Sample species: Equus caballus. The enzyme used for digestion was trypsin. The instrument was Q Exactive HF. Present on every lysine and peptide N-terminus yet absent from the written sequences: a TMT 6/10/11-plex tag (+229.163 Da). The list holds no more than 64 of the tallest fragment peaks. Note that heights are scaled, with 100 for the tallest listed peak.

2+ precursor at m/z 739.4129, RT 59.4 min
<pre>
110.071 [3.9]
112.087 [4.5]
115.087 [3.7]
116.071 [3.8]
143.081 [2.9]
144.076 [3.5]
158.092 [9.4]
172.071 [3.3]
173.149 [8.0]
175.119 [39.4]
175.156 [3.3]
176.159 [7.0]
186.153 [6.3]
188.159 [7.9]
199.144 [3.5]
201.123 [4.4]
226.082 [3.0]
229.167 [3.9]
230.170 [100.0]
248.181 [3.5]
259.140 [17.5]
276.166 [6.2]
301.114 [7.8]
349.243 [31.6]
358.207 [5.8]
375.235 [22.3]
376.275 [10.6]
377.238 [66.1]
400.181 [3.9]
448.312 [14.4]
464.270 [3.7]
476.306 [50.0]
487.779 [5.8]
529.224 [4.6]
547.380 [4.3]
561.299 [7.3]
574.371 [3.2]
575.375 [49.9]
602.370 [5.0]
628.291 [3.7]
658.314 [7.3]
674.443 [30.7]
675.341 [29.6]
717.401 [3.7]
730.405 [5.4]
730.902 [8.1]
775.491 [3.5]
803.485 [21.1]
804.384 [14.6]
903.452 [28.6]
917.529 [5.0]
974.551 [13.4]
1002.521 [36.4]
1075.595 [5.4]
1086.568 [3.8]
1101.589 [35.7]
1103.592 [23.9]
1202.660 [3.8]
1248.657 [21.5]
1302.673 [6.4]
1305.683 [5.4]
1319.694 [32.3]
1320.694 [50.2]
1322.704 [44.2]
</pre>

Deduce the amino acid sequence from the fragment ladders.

Precursor at m/z 739.4129 and 2+, hence neutral mass 1476.811 Da.

y ladder, read from the C-terminal end, beginning with water plus a proton (19.018):
y1 175.119: +156.101 = R
y2 276.166: +101.047 = T
y3 375.235: +99.069 = V
y 561.299: +186.064 = a gap, perhaps W, or A + D, or E + G
y 675.341: +114.042 = N
y 804.384: +129.043 = E
y 903.452: +99.068 = V
y 1002.521: +99.069 = V
y 1101.589: +99.068 = V
Step from the last y ion to MH+: 376.23 = F with the terminal +229.16

b ladder (N-terminus first), start = proton (1.007):
b1 377.238: +376.231 = F with the terminal +229.16
b2 476.306: +99.068 = V
b3 575.375: +99.069 = V
b4 674.443: +99.068 = V
b5 803.485: +129.042 = E
b6 917.529: +114.044 = N
b7 974.551: +57.022 = G
b8 1103.592: +129.041 = E
b9 1202.660: +99.068 = V
The whole peptide (MH+ - H2O) lies 257.15 above the last b ion, matching a gap, perhaps R + T

The sequence assigned to this spectrum is FVVVENGEVTR, and its computed mass is 1476.814 Da.

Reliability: secure
Marked peaks: 175.119 y1; 276.166 y2; 375.235 y3; 561.299 y5; 675.341 y6; 804.384 y7; 903.452 y8; 1002.521 y9; 1101.589 y10; 377.238 b1; 476.306 b2; 575.375 b3; 674.443 b4; 803.485 b5; 917.529 b6; 974.551 b7; 1103.592 b8; 1202.660 b9; 158.092 y1-NH3; 259.140 y2-NH3; 358.207 y3-NH3; 658.314 y6-NH3; 1086.568 b8-NH3; 349.243 a1; 448.312 a2; 547.380 a3; 775.491 a5; 1075.595 a8; 730.405 precursor-H2O 2+; 730.902 precursor-NH3 2+; 144.076 int(NG-CO); 172.071 int(NG); 199.144 int(VV); 201.123 int(VT); 301.114 int(ENG); 400.181 int(VENG); 112.087 Imm-R-NH3; 230.170 intact tag